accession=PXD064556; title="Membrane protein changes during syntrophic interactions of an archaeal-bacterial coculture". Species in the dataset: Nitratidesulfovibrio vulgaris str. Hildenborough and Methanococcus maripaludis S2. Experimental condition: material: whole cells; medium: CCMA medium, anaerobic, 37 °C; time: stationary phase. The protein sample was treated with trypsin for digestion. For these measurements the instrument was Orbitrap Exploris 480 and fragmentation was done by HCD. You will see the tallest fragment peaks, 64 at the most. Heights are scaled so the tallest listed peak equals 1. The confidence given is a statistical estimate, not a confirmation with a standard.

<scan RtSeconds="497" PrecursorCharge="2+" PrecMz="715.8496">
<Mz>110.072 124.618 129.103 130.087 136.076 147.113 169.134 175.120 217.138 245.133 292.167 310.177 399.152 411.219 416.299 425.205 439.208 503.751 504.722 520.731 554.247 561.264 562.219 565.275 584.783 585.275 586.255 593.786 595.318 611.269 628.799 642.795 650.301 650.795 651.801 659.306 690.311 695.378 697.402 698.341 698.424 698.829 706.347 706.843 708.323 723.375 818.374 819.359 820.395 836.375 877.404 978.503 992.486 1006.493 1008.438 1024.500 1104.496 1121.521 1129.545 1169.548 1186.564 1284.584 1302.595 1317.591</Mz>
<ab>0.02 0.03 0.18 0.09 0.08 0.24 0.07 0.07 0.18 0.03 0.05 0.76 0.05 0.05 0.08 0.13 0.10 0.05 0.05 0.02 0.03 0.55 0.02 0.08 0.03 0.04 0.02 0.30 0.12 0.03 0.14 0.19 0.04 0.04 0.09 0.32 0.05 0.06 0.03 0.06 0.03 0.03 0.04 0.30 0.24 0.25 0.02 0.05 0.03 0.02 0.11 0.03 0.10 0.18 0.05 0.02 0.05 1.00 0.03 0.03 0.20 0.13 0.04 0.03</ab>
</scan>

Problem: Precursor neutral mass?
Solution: The value is 1429.685 Da, the product of (m/z − 1.00728) and 2.

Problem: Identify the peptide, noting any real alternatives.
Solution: IMGHRQPGEDYK (99%)

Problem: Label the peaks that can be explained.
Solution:
110.072  immonium H
129.103  y1-H2O+
130.087  y1-NH3+
136.076  immonium Y
147.113  y1+
217.138  a2+
245.133  b2+
292.167  y2-H2O+
310.177  y2+
399.152  int PGED
425.205  y3+
503.751  b9++
554.247  y4+
561.264  b10++
562.219  int PGEDY
565.275  y9++
584.783  y10-H2O++
585.275  y10-NH3++
593.786  y10++
595.318  b5+
611.269  y5+
642.795  b11++
650.301  y11-H2O++
650.795  y11-NH3++
659.306  y11++
690.311  y6-H2O+
695.378  a6+
706.347  b6-NH3+
706.843  precursor-H2O++
708.323  y6+
723.375  b6+
818.374  y7-H2O+
819.359  y7-NH3+
836.375  y7+
978.503  a9+
992.486  y8+
1006.493  b9+
1104.496  b10-NH3+
1121.521  b10+
1129.545  y9+
1169.548  y10-NH3+
1186.564  y10+
1284.584  b11+

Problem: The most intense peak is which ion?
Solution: The ion b10+ gives the peak at m/z 1121.521; it corresponds to the first 10 residues (IMGHRQPGED), charge 1+.

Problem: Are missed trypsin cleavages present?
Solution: The number of missed sites is 1: after R5.

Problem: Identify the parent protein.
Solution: Methyl-coenzyme M reductase subunit gamma (mcrG, Q6LWZ6, Methanococcus maripaludis), residues 42 to 53.

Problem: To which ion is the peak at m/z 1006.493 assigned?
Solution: The identity of the m/z 1006.493 peak is b9+: the first 9 residues (IMGHRQPGE), charge 1+.